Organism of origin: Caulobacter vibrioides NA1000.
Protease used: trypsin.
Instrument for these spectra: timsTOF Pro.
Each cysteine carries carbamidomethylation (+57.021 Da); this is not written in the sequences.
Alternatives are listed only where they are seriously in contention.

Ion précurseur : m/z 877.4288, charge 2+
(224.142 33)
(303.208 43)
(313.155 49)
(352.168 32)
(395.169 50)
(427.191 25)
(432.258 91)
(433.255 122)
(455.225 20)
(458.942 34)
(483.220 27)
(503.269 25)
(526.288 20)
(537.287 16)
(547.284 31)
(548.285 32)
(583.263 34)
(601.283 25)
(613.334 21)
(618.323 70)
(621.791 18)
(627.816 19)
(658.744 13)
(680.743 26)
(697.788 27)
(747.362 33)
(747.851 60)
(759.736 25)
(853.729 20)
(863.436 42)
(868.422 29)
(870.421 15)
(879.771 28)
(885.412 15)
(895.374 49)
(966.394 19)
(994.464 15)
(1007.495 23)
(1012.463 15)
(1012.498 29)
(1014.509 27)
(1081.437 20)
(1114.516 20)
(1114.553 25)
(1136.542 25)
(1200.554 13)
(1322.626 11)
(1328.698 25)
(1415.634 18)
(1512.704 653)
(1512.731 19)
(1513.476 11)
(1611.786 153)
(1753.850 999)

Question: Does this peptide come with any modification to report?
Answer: Yes. Modification(s): deamidation on N15.

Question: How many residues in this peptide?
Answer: 18 residues long.

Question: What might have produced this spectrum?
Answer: AAVPSGASTGAHEAN[Deamidated]EKR (99%)

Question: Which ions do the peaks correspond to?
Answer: 224.142 (b3-H2O), 303.208 (y2), 395.169 (int. GAHE), 432.258 (y3), 547.284 (y4), 601.283 (y5-NH3), 618.323 (y5), 747.362 (y6), 747.851 (y15-H2O++), 868.422 (parent-H2O++), 870.421 (b11), 994.464 (y9-H2O), 1007.495 (b12), 1012.498 (y9), 1136.542 (b13), 1200.554 (y11), 1415.634 (y14), 1512.704 (y15), 1611.786 (y16), 1753.850 (parent)

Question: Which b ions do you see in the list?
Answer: b11, b12 and b13.